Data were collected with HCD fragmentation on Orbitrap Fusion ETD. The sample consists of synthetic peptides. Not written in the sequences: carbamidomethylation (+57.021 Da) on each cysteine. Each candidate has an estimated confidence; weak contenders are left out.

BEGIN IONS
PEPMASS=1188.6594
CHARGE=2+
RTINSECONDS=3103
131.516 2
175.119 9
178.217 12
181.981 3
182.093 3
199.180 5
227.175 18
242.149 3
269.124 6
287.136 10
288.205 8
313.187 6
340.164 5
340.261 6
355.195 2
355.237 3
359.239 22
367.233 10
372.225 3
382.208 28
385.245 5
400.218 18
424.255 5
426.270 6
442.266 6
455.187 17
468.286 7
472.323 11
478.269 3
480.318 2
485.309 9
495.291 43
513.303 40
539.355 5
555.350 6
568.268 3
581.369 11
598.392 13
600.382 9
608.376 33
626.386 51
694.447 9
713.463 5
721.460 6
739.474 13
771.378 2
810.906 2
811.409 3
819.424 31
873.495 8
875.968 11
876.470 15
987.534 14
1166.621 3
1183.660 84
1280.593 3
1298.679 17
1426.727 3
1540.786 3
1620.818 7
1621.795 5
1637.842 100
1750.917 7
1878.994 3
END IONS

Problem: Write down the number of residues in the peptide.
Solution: Residue count: 22.

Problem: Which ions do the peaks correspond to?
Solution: y1 (175.12), y2 (288.21), y3 (359.24), y4 (472.32), y5 (600.38), y6 (713.46), y7 (873.50), y8 (987.53), y10 (1183.66), y11 (1298.68), y12 (1426.73), y13 (1540.79), y14 (1637.84), y14(2+) (819.42), y15 (1750.92), y15(2+) (875.97), y17 (1878.99), b2 (227.18), b3 (340.26), b6 (555.35), b7 (626.39), b8 (739.47), y10-NH3 (1166.62), y14-NH3 (1620.82), y14-NH3(2+) (810.91), b5-H2O (480.32), b7-H2O (608.38), b8-H2O (721.46), a2 (199.18), a7 (598.39), int(LQ) (242.15), int(SAGA) (287.14), int(QIA) (313.19), int(PNQ) (340.16), int(LQI) (355.24), int(LLSA) (385.25), int(LQIA) (426.27), int(PNQD) (455.19), y14-NH3(2+) M+1 (811.41), y15(2+) M+1 (876.47), y14-NH3 M+1 (1621.80)

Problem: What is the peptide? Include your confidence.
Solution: LLLSAGALPNQDPVNCLQIALR
P(correct): 0.99
Close rivals: nothing close

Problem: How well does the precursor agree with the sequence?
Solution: With a calculated m/z of 1188.6570, the error comes to +2.0 ppm.

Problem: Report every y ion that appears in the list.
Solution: y1, y2, y3, y4, y5, y6, y7, y8, y10, y11, y12, y13, y14, y15 and y17.

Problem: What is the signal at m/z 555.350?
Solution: The peak at m/z 555.350 is the ion b6, which here means the first 6 residues (LLLSAG), charge 1+.